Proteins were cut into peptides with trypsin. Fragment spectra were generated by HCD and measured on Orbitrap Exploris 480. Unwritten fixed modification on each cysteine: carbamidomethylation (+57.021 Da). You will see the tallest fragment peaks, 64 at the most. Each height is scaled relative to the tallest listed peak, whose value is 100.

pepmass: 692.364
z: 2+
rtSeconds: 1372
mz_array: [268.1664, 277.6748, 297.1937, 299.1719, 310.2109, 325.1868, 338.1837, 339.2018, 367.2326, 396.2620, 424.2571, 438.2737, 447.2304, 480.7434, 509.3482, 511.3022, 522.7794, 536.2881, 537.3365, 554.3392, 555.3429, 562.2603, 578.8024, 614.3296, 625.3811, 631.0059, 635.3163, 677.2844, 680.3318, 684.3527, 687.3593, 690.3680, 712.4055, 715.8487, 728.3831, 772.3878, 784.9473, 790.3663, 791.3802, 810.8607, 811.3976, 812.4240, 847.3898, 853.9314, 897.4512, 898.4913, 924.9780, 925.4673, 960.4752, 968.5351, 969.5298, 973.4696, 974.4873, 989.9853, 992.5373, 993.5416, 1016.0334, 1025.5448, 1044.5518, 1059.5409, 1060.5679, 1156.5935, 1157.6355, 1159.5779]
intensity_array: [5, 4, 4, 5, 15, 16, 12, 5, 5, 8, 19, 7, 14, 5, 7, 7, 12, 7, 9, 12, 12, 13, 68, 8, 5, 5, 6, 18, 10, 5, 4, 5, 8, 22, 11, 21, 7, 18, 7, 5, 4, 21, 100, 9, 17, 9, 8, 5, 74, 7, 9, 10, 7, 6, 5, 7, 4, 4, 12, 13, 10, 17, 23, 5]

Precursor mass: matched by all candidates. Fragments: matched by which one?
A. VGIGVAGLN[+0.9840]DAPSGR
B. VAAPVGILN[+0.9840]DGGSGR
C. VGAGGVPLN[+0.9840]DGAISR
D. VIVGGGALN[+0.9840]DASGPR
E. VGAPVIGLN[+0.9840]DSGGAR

The answer is E. b and y ions with a match: 3 for A, 2 for B, 3 for C, 2 for D and 13 for E.

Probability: 0.99
Identified fragments:
mz,ion
268.17,internal APV
297.19,a4
310.21,internal PVI
325.19,b4
367.23,internal PVIG
396.26,a5
424.26,b5
447.23,y5
480.74,y10^2
509.35,a6
537.34,b6
562.26,y6
578.80,y12^2
677.28,y7
790.37,y8
847.39,y9
960.48,y10
1059.54,y11
1156.59,y12